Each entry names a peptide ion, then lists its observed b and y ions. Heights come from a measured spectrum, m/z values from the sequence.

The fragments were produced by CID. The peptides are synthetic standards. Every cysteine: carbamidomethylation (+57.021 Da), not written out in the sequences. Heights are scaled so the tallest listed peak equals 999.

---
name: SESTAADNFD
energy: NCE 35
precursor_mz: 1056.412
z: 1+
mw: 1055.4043
productMz: [395.156, 476.199, 510.183, 547.236, 581.220, 652.257, 662.263, 753.305, 776.306, 840.337, 923.374]
height: [10, 30, 30, 60, 170, 130, 200, 120, 230, 250, 999]
annotation: ["y3", "b5", "y4", "b6", "y5", "y6", "b7", "y7", "b8", "y8", "b9"]

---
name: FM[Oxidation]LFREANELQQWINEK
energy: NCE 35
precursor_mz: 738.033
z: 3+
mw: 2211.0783
productMz: [276.155, 295.111, 345.184, 356.186, 390.198, 408.195, 409.214, 420.707, 456.226, 473.243, 503.282, 513.247, 529.785, 555.264, 577.769, 594.306, 634.311, 651.328, 686.846, 689.362, 698.340, 711.365, 751.368, 762.369, 817.420, 829.418, 840.407, 855.409, 902.952, 911.444, 945.479, 959.495, 968.972, 1025.487, 1033.012, 1033.494, 1058.563, 1154.530, 1187.605, 1267.614, 1301.648, 1395.673]
height: [60, 120, 50, 70, 599, 100, 110, 40, 70, 180, 430, 200, 260, 170, 669, 140, 579, 150, 210, 879, 869, 460, 30, 549, 749, 110, 90, 759, 360, 629, 769, 999, 340, 210, 100, 470, 200, 250, 90, 180, 80, 50]
annotation: ["y2", "b2", "y5^2", "b5^2", "y3", "b3", "y6^2", "b6^2", "b7^2", "y7^2", "y4", "b8^2", "y8^2", "b4", "b9^2", "y9^2", "b10^2", "y10^2", "y11^2", "y5", "b11^2", "b5", "y12^2", "b12^2", "y6", "y13^2", "b6", "b13^2", "y14^2", "b7", "y7", "y15^2", "b15^2", "b8", "y16^2", "b16^2", "y8", "b9", "y9", "b10", "y10", "b11"]

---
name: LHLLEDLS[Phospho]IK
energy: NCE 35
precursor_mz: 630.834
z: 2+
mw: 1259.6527
productMz: [251.150, 260.197, 361.198, 364.234, 392.678, 417.740, 427.195, 449.220, 477.318, 501.239, 540.279, 557.781, 574.292, 606.361, 655.306, 721.388, 784.349, 834.472, 897.433, 1001.470, 1010.517, 1114.554]
height: [939, 50, 10, 659, 70, 10, 160, 30, 200, 20, 230, 40, 500, 200, 130, 410, 160, 160, 460, 40, 999, 130]
annotation: ["b2", "y2", "b6^2", "b3", "y6^2", "b7^2", "y3", "y7^2", "b4", "b8^2", "y4", "b9^2", "y9^2", "b5", "y5", "b6", "y6", "b7", "y7", "b8", "y8", "b9"]

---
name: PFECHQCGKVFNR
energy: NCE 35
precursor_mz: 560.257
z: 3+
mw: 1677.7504
productMz: [175.119, 218.619, 245.128, 289.162, 336.134, 360.711, 374.171, 400.163, 436.230, 440.727, 480.179, 504.756, 508.689, 534.202, 535.299, 572.737, 573.285, 622.271, 653.301, 663.394, 671.261, 717.822, 720.415, 752.827, 791.356, 799.319, 880.446, 959.350, 1008.504, 1016.371]
height: [20, 20, 120, 30, 10, 20, 70, 50, 150, 60, 20, 70, 30, 40, 200, 40, 170, 70, 390, 40, 100, 999, 90, 20, 759, 30, 80, 10, 30, 10]
annotation: ["y1", "y3^2", "b2", "y2", "b5^2", "y6^2", "b3", "b6^2", "y3", "y7^2", "b7^2", "y8^2", "b8^2", "b4", "y4", "b9^2", "y9^2", "b10^2", "y10^2", "y5", "b5", "y11^2", "y6", "b12^2", "y12^2", "b6", "y7", "b7", "y8", "b8"]

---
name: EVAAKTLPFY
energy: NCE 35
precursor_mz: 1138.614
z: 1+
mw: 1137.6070
productMz: [371.193, 426.202, 499.287, 539.286, 600.335, 640.334, 713.419, 768.429, 810.472, 839.466, 910.503, 957.540, 1009.572]
height: [60, 50, 110, 40, 180, 20, 999, 90, 30, 90, 70, 160, 30]
annotation: ["b4", "y3", "b5", "y4", "b6", "y5", "b7", "y6", "b8", "y7", "y8", "b9", "y9"]

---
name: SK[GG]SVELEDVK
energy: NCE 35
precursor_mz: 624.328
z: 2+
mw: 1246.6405
productMz: [246.181, 330.177, 361.208, 417.209, 490.251, 516.278, 580.812, 603.335, 645.320, 732.377, 758.404, 831.446, 887.447, 918.478, 1002.474, 1101.542]
height: [160, 230, 70, 100, 100, 70, 60, 160, 60, 230, 70, 240, 60, 999, 230, 80]
annotation: ["y2", "b2", "y3", "b3", "y4", "b4", "y9^2", "y5", "b5", "y6", "b6", "y7", "b7", "y8", "b8", "b9"]